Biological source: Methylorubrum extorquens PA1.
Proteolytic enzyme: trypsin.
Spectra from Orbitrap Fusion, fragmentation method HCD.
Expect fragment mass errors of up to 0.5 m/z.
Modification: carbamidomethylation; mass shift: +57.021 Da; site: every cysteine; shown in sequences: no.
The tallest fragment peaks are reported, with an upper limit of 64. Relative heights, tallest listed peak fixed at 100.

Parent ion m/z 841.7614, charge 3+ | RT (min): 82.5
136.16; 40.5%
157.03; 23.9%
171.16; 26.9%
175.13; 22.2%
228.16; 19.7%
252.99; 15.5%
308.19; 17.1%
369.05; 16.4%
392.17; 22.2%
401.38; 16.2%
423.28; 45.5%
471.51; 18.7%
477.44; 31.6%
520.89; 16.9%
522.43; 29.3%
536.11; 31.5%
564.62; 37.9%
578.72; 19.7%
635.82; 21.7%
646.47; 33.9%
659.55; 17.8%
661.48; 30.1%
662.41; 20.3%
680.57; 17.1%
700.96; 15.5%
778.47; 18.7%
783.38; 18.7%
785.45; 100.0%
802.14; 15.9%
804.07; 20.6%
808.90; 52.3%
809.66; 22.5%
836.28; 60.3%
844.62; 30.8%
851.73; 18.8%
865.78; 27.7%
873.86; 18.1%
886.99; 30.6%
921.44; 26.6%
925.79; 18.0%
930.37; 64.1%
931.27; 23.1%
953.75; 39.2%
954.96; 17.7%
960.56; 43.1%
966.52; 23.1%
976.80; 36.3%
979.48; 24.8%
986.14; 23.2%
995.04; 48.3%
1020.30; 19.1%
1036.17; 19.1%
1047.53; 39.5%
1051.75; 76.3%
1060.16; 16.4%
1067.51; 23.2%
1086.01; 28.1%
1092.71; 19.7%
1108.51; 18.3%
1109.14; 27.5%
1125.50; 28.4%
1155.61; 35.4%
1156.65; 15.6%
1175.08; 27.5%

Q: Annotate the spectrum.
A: 136.16 immonium Y, 171.16 b2, 175.13 y1, 308.19 b3, 423.28 b4, 477.44 y9^2, 520.89 y15^3 or y10^2, 536.11 b5, 646.47 y6, 783.38 y7, 785.45 y22^3, 808.90 y16^2, 865.78 y17^2, 930.37 y18^2, 953.75 y9, 1060.16 b21-H2O^2, 1092.71 b11, 1108.51 y21^2, 1125.50 b22^2, 1155.61 y11, 1156.65 y11 isotope, 1175.08 b23^2

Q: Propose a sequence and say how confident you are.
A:
1. LGHDIEELGGAYIDSLGHAGMLVR (confident, 99%)

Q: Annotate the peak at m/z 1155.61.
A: m/z 1155.61 represents y11, namely the last 11 residues (DSLGHAGMLVR), charge 1+.

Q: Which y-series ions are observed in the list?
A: y1, y6, y7, y9, y11, y16, y17, y18, y21 and y22.

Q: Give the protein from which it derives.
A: Gamma-glutamyltransferase (KEC54_05900, A0AAX3WKK1), residues 486 to 509 (other genes whose proteins hold it: 1).